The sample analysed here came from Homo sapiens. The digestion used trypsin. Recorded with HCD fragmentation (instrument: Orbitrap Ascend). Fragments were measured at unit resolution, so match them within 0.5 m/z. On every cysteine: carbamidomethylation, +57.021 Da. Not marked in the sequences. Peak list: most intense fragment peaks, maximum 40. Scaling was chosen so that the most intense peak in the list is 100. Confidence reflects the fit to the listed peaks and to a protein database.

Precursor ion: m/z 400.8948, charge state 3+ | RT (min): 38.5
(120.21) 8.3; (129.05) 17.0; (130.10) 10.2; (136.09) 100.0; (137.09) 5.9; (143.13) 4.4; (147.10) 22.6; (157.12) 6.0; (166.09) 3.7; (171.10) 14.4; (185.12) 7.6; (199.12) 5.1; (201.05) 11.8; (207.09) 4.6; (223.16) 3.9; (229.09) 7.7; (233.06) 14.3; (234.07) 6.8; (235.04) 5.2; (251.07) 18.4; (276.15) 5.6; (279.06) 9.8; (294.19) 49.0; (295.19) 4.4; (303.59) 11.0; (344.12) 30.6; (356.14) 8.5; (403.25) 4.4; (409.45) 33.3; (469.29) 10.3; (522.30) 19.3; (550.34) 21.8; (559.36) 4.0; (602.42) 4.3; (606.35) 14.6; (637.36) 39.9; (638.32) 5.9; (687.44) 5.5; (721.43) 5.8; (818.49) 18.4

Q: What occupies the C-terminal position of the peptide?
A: Residue: arginine (R).

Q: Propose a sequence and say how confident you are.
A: VVALPDHLGNR[+10.0083]
P(correct): 99%
Could also be: none in contention

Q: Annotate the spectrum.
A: b(3)^2 (136.09), a(2) (171.10), y(1) (185.12), b(2) (199.12), y(5)^2 (303.59), y(3) (356.14), y(7)^2 (409.45), y(4) (469.29), y(5) (606.35), y(6) (721.43), y(7) (818.49)

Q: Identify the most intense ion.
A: The annotation at m/z 136.09 is b(3)^2, which stands for the first 3 residues (VVA), charge 2+.

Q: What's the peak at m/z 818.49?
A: The signal at m/z 818.49 corresponds to y(7), namely the last 7 residues (PDHLGNR), charge 1+.

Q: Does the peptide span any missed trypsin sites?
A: No, none.